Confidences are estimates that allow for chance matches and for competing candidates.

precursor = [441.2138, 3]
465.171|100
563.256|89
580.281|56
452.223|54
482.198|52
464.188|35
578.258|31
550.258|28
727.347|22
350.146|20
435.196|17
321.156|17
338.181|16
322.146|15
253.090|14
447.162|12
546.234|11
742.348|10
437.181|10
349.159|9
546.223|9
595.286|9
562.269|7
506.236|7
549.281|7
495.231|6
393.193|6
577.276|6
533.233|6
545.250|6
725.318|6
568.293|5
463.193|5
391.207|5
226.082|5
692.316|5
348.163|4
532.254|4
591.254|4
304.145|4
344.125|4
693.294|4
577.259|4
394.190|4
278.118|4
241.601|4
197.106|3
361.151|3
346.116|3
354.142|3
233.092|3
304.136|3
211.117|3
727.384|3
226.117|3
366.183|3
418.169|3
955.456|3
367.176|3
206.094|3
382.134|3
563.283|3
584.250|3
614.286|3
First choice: QTHDIFQNYR
Est. probability: 0.99
Molecular formula: C58H84N18O18 | Calculated monoisotopic mass: 1320.6211 Da | Intensity explained: 72% | Backbone bonds with an ion: 6 of 9 | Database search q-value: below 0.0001 | Protein: TonB-dependent receptor (CCNA_03227, A0A0H3CB54) | Species: Caulobacter vibrioides | Precursor neutral mass: 1320.620 Da
Ion assignments:
465.171,b4-17
563.256,y4-17
580.281,y4
452.223,y3
482.198,b4
464.188,b4-18
578.258,b5-17
727.347,y5
350.146,b3-17
435.196,y3-17
321.156,y2-17
338.181,y2
253.090,int(HD)
742.348,b6
349.159,b3-18
595.286,b5
562.269,y4-18
577.276,b5-18
725.318,b6-17
241.601,b4(2+)
354.142,int(THD)
233.092,b4-17(2+)
955.456,y7
367.176,b3

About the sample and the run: Organism: Caulobacter vibrioides NA1000. Experimental condition: strain: NA1000; material: whole cells. Cleaved with trypsin. Mass spectrometer: timsTOF Pro.